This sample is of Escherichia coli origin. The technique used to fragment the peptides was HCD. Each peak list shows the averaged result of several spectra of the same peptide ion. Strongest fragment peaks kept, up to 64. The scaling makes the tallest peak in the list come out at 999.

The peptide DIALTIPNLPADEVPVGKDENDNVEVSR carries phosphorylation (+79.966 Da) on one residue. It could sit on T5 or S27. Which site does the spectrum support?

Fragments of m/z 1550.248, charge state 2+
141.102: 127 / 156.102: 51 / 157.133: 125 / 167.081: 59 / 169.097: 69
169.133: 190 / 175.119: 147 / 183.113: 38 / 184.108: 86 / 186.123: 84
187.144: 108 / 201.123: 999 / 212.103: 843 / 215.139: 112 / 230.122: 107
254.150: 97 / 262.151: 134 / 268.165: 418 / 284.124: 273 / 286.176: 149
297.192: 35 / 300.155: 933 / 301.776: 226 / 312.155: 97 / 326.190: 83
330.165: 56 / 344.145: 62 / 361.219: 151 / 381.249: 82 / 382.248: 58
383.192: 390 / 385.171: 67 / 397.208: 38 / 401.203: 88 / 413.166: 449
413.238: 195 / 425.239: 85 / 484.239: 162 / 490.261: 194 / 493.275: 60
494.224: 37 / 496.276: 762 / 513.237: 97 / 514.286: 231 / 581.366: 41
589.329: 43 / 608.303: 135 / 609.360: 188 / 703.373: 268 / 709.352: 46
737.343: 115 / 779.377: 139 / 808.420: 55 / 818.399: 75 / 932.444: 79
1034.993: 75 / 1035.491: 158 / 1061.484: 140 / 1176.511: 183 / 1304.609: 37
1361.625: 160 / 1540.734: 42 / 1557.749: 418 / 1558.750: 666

The modification sits at T5, so the peptide is DIALT[Phospho]IPNLPADEVPVGKDENDNVEVSR. y4 at 490.261, y6 at 703.373 and y14 at 1557.749: consistent with T5, not with S27.

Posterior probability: 99%
What each peak is: a2 (201.123) | b3 (300.155) | int PN (212.103) | b5-H3PO4 (496.276) | y14 M+1 (1558.750) | int PADE (413.166) | y14 (1557.749) | int PAD (284.124) | y6 (703.373) | b4 (413.238) | y4 (490.261) | b6-H3PO4 (609.360) | y10 (1176.511) | y12 (1361.625) | y19^2 M+1 (1035.491) | y3 (361.219) | y1 (175.119) | y9 (1061.484) | y14^2 (779.377) | int PNLPAD (608.303) | y2 (262.151) | int PA-CO (141.102) | int PVG (254.150) | int PN-CO (184.108) | int EVPV (425.239) | int GK (186.123) | y8 (932.444) | y7 (818.399) | y19^2 (1034.993) | int PA (169.097) | int DEV (344.145) | int PNLPA (493.275) | int PVGK (382.248) | y5 (589.329) | y14-NH3 (1540.734) | int LPAD (397.208) | y11 (1304.609)